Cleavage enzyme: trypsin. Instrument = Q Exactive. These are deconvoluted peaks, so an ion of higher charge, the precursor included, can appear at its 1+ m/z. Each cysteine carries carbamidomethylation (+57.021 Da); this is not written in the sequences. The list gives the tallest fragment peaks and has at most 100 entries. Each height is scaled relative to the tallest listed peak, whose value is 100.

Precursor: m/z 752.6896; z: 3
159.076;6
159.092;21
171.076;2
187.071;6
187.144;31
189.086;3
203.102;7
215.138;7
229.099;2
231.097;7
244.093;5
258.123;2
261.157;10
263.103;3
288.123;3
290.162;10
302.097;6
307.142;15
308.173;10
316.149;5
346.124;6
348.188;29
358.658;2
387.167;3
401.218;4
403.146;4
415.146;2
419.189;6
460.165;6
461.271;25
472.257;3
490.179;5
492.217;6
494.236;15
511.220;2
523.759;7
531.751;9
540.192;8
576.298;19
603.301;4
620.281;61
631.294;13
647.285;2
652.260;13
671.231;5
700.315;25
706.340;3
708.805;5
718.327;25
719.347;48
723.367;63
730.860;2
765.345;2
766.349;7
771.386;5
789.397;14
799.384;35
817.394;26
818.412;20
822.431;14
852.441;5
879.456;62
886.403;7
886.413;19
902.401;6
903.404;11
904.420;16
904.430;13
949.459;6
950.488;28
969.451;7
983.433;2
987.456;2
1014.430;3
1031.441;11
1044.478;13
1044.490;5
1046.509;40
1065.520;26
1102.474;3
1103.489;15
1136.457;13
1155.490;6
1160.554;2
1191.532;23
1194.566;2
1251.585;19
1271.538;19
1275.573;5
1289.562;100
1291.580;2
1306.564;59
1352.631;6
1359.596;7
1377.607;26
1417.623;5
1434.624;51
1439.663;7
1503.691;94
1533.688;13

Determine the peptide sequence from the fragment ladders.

The precursor appears at m/z 752.6896 with charge 3+; its neutral mass is 2255.047 Da.

y-ion series, C-terminus onward, starting at 19.018 (water plus a proton):
y2 261.157: +242.139 = a gap that may be E + L/I, or K + N (this step gives no order)
y3 348.188: +87.031 = S
y4 461.271: +113.083 = L/I
y5 576.298: +115.027 = D
y6 723.367: +147.069 = F
y7 822.431: +99.064 = V
y8 879.456: +57.025 = G
y9 950.488: +71.032 = A
y10 1065.520: +115.032 = D
y11 1194.566: +129.046 = E
y12 1251.585: +57.019 = G
y13 1352.631: +101.046 = T
y14 1439.663: +87.032 = S
What remains between the final y ion and the whole peptide (MH+)? 816.39 = residues not identified by this step

b fragments, read from the N-terminus, starting with one proton (1.007):
b? 308.173: +307.166 = residues not identified by this step
b? 494.236: +186.063 = a gap that may be W, or A + D, or E + G (this step gives no order)
b? 631.294: +137.058 = H
b? 718.327: +87.033 = S
b? 817.394: +99.067 = V
b? 904.430: +87.036 = S
b? 1191.532: +287.102 = residues not identified by this step
b? 1306.564: +115.032 = D
b? 1377.607: +71.043 = A
b? 1434.624: +57.017 = G
b? 1533.688: +99.064 = V

That gives [307.166][186.063]HSVSTGEDAGVFDLS[242.139]; these steps do not settle the rest. Mass does not tell L from I, so L stands for either.

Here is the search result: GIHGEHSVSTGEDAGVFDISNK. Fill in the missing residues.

307.166: GIH, 307.164 by calculation
186.063: GE, 186.064 by calculation
242.139: NK, 242.138 by calculation
The peptide's calculated mass is 2255.045 Da.

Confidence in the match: very strong, 99%
Peak assignments:
y6	723.37
y8	879.46
b13	1306.56
b15	1434.62
b8-H2O	799.38
y3	348.19
y9	950.49
b8	817.39
y10	1065.52
b14	1377.61
b7	718.33
b7-H2O	700.32
y4	461.27
b12	1191.53
b9-H2O	886.41
y5	576.30
y12	1251.59
b5	494.24
b6-H2O^2	307.14
a8	789.40
y7	822.43
b9	904.43
b16	1533.69
b6	631.29
y2	261.16
b3-H2O	290.16
b3	308.17
b11^2	531.75
b14-H2O	1359.60
y14	1439.66
int GED	302.10
y13	1352.63
int GE	187.07
int GVFD	419.19
int TG	159.08
b15-H2O^2	708.81
b11-H2O	1044.49
int DAG	244.09
b6^2	316.15
int TGED	403.15
a6	603.30
y6-NH3	706.34
int ST	189.09
int FD	263.10
b10-H2O	987.46
y11	1194.57
int ST-H2O	171.08